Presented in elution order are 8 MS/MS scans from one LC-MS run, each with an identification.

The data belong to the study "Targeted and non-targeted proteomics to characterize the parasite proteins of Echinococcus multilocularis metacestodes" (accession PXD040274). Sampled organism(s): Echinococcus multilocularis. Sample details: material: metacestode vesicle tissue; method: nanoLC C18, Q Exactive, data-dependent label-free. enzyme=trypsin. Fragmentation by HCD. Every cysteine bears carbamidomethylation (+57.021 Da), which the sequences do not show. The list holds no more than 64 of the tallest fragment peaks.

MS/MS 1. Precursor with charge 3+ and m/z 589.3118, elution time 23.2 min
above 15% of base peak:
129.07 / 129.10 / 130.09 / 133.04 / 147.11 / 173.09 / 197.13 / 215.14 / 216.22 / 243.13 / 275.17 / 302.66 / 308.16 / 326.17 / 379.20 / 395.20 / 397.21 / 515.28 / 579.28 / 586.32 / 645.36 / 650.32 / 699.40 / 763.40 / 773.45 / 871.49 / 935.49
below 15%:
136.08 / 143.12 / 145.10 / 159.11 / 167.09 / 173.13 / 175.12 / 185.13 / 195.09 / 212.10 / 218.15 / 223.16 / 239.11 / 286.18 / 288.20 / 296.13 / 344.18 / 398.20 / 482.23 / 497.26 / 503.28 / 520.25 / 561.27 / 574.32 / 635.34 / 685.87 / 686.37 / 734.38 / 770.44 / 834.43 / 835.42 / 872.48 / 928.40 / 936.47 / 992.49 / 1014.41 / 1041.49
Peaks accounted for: {"y1-H2O": 129.10, "y1-NH3": 130.09, "y1": 147.11, "a2": 173.13, "y2": 218.15, "y3": 275.17, "int TGH": 296.13, "b4": 395.20, "y5": 503.28, "y6": 574.32, "y13++": 635.34, "y7": 645.36, "b7": 650.32, "y14++": 685.87, "y14++ isotope": 686.37, "y8": 773.45, "b10": 992.49}
Best match: VTGHTGPDNLKAALDGAK isolated at M+1
Posterior probability: 0.99
Backbone bonds with an ion: 10 of 17
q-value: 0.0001

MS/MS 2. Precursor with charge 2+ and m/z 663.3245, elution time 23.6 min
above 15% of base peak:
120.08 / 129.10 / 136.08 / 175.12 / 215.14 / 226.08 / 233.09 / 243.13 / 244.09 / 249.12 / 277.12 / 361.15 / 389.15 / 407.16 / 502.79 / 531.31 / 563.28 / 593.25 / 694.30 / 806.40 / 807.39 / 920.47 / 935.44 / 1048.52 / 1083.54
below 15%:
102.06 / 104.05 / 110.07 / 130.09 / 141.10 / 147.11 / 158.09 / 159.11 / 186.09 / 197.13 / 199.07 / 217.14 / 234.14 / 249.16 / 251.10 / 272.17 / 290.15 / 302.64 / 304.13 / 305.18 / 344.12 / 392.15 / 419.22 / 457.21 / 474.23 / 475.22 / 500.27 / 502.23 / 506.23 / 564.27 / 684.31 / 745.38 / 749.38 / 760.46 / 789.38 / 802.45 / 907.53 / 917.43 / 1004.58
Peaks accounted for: {"immonium E": 102.06, "immonium F": 120.08, "y1-H2O": 129.10, "y1-NH3": 130.09, "y1": 147.11, "y2": 234.14, "a2": 249.12, "b2": 277.12, "y3": 305.18, "y4": 419.22, "y6": 563.28, "y8": 749.38, "y9-NH3": 789.38, "y9": 806.40, "y10-H2O": 917.43, "y10": 935.44, "y11": 1048.52}
Best match: FEIEGSVGSNASK isolated at M+1
Posterior probability: 0.99
Backbone bonds with an ion: 9 of 12
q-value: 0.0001
From protein: Sorting and assembly machinery component 50 (EmuJ_000320200, A0A068Y267)

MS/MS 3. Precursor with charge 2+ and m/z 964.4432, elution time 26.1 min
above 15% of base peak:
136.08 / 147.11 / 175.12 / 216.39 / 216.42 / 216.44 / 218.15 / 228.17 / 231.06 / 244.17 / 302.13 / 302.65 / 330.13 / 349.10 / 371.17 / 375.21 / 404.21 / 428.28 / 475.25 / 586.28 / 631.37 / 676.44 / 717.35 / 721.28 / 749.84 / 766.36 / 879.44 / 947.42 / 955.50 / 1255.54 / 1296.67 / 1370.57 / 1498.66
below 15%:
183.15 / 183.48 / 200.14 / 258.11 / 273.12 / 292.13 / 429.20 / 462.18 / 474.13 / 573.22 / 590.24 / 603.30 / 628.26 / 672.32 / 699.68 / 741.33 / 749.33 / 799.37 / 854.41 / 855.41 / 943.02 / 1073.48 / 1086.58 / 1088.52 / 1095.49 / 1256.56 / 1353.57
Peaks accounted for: {"immonium Y": 136.08, "y1": 147.11, "y2-H2O": 200.14, "y2": 218.15, "int VK": 228.17, "b2": 231.06, "int AGE": 258.11, "int YQ": 292.13, "a3": 302.13, "b3": 330.13, "y4": 404.21, "b4": 429.20, "y5": 475.25, "y6-NH3": 586.28, "y6": 603.30, "b6": 672.32, "y13-NH3++": 741.33, "y7-NH3": 749.33, "y13++": 749.84, "y7": 766.36, "y14++": 799.37, "y8": 879.44, "y11": 1255.54, "y12-NH3": 1353.57, "y12": 1370.57, "y13": 1498.66}
Best match: DDVVKDCESLYQAGEAK isolated at M+1
Posterior probability: 0.99
Backbone bonds with an ion: 12 of 16
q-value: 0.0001
From protein: Annexin (EmuJ_000244000, A0A087W210)

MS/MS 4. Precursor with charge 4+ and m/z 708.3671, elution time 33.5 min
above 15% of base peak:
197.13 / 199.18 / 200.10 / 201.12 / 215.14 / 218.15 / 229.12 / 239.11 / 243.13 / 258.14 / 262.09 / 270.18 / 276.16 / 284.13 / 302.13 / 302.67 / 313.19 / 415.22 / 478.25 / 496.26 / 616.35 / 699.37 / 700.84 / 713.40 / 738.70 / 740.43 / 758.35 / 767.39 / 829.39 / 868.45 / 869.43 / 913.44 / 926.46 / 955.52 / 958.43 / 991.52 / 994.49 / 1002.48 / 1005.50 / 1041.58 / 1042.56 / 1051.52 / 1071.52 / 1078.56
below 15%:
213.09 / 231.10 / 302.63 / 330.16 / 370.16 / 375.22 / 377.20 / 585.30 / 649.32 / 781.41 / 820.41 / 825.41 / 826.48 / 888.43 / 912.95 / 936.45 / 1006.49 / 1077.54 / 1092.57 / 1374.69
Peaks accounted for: {"y2-H2O": 258.14, "y2": 276.16, "b3-H2O": 284.13, "b3": 302.13, "int IAQ": 313.19, "y3": 377.20, "b4": 415.22, "y4": 478.25, "y21+++": 767.39, "y7": 781.41, "y15++": 820.41, "y8": 868.45, "y17++": 912.95, "y17++ isotope": 913.44, "y18++": 994.49, "y9": 1005.50, "y13": 1374.69}
Best match: ATEIIAQLYANHQAGQIHSGFVTTEK isolated at M+3
Posterior probability: 0.95
Backbone bonds with an ion: 13 of 25
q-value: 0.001
From protein: T-complex protein 1 subunit theta (EmuJ_000683800, A0A068YAT9)

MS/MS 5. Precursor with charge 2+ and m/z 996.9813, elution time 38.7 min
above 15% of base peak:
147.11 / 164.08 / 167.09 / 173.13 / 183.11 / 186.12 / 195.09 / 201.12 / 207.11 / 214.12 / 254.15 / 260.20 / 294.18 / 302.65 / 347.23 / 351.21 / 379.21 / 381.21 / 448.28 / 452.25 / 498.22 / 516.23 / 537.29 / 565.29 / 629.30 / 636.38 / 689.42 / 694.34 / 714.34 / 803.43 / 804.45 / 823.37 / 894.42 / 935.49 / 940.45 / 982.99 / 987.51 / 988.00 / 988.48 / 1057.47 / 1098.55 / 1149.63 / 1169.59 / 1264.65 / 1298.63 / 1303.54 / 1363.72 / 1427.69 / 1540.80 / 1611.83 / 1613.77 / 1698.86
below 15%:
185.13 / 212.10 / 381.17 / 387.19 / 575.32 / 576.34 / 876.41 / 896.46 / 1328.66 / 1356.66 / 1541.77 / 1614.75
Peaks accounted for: {"y1": 147.11, "b2": 185.13, "y2": 260.20, "y3": 347.23, "a4": 351.21, "b4": 379.21, "int GHW": 381.17, "y4": 448.28, "a5": 537.29, "b5": 565.29, "y5": 576.34, "y6": 689.42, "b6": 694.34, "y12++": 714.34, "y7": 804.45, "b7": 823.37, "b8-H2O": 876.41, "b8": 894.42, "y8": 935.49, "b9": 1057.47, "y9": 1098.55, "y10": 1169.59, "y11": 1298.63, "b11": 1303.54, "y12": 1427.69, "y13": 1613.77}
Best match: ALGHWEEAYMDLQTSLK isolated at M+1
Posterior probability: 0.99
Backbone bonds with an ion: 14 of 16
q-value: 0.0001
From protein: Mitochondrial import receptor subunit tom34 (EmuJ_000887500, A0A068Y8X6)

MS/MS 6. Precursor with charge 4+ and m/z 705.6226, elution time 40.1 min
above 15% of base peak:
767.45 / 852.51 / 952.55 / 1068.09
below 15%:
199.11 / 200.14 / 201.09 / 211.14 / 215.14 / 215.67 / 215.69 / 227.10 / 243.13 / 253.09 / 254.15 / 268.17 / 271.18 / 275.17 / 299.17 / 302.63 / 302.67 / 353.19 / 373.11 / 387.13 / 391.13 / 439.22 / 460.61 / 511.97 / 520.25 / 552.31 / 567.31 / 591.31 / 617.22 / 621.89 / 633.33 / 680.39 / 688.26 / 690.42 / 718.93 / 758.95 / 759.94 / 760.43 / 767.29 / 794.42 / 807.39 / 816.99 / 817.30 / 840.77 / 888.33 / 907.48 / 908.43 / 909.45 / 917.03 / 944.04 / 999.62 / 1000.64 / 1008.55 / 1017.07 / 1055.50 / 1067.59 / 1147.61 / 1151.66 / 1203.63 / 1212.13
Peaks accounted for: {"int PE-CO": 199.11, "int EA": 201.09, "int LP": 211.14, "int PE": 227.10, "int VPG": 254.15, "int AVP": 268.17, "a3": 271.18, "b3": 299.17, "int ECT-H2O": 373.11, "int PEC": 387.13, "int ECT": 391.13, "y11+++": 460.61, "y13+++": 511.97, "int PECTE": 617.22, "y10++": 621.89, "int PECTEA": 688.26, "y11++": 690.42, "y12++": 718.93, "y13-NH3++": 758.95, "y13++": 767.45, "y14++": 816.99, "y22+++": 840.77, "y15++": 852.51, "y16++": 917.03, "y17-NH3++": 944.04, "y17++": 952.55, "y8": 999.62, "y18-NH3++": 1008.55, "y18++": 1017.07, "y19++": 1067.59, "y19++ isotope": 1068.09, "y20++": 1147.61, "y21-NH3++": 1203.63, "y21++": 1212.13}
Best match: ANLPECTEAEAVPGHSRPFLLQLLR isolated at M+1
Posterior probability: 0.99
Backbone bonds with an ion: 14 of 24
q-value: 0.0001
From protein: Signal recognition particle subunit SRP68 (EmuJ_000462800, A0A068XYV3)

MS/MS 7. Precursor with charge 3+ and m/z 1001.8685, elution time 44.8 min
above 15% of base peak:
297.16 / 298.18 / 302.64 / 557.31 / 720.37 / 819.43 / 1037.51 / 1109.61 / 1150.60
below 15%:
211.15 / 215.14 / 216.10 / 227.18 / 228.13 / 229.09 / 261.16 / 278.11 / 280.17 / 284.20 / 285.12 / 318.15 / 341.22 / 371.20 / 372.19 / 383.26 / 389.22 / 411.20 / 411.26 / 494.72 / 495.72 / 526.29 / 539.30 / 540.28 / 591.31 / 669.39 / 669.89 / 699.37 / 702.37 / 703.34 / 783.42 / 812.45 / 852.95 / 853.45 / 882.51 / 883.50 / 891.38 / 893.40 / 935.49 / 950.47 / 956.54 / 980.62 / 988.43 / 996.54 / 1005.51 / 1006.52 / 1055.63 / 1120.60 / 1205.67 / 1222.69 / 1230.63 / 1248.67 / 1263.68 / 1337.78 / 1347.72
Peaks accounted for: {"int PL": 211.15, "int TL": 215.14, "int NT": 216.10, "int LI": 227.18, "int NL": 228.13, "y2": 261.16, "b3-H2O": 280.17, "int PAQ": 297.16, "b3": 298.18, "int SMV": 318.15, "int NLL": 341.22, "y3-H2O": 371.20, "y3-NH3": 372.19, "a4": 383.26, "y3": 389.22, "int PAQN": 411.20, "b4": 411.26, "b5": 526.29, "y5-NH3": 540.28, "y5": 557.31, "y6-NH3": 703.34, "y6": 720.37, "b7": 783.42, "y7": 819.43, "b8": 882.51, "y8": 950.47, "b9": 996.54, "y9": 1037.51, "b10": 1109.61, "y10": 1150.60, "b11-NH3": 1205.67, "b11": 1222.69, "y22-NH3++": 1230.63, "y11": 1263.68, "y12-NH3": 1347.72}
Best match: SPLIDKEVNLLNTNSTLISMVYPAQNK isolated at M+1
Posterior probability: 0.95
Backbone bonds with an ion: 17 of 26
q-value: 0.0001
From protein: NAD(P) transhydrogenase, mitochondrial (A0A068Y5L2)

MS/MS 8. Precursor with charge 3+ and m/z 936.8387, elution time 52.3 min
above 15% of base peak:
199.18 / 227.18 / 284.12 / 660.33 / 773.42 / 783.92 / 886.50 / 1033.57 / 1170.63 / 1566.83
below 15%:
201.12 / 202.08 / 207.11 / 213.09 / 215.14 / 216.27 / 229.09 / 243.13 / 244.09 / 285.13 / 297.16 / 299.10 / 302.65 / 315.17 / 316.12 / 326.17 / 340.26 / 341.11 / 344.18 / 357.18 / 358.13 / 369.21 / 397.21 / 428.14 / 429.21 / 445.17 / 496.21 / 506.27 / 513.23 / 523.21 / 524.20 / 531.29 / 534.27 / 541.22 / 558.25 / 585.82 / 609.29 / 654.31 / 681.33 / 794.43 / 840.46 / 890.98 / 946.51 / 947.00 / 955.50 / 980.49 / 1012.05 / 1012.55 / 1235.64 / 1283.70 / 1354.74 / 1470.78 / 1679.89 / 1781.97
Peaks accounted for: {"a2": 199.18, "int LS": 201.12, "int SN": 202.08, "int PD": 213.09, "int TL": 215.14, "b2": 227.18, "int NN": 229.09, "int EL": 243.13, "int NE": 244.09, "int PDA": 284.12, "int HF": 285.13, "int LSN-H2O": 297.16, "int LSN": 315.17, "int SNN": 316.12, "int LPD": 326.17, "b3": 340.26, "int LET": 344.18, "int NEL": 357.18, "int NNE": 358.13, "int LPDA": 397.21, "int LSNN": 429.21, "int SNNE": 445.17, "y4": 531.29, "int PDAIH": 534.27, "y9++": 585.82, "y5": 660.33, "int PDAIHF": 681.33, "y6": 773.42, "y13++": 783.92, "y14++": 840.46, "y7": 886.50, "y15++": 890.98, "y16-NH3++": 947.00, "y16++": 955.50, "y17++": 1012.05, "y17++ isotope": 1012.55, "y8": 1033.57, "y9": 1170.63, "y10": 1283.70, "y11": 1354.74, "y13": 1566.83}
Best match: LILSNNELETLPDAIHFLIENLER isolated at M+2
Posterior probability: 0.90
Backbone bonds with an ion: 15 of 23
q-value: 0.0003
From protein: Protein flightless 1 (EmuJ_000235000, A0A087W1S4)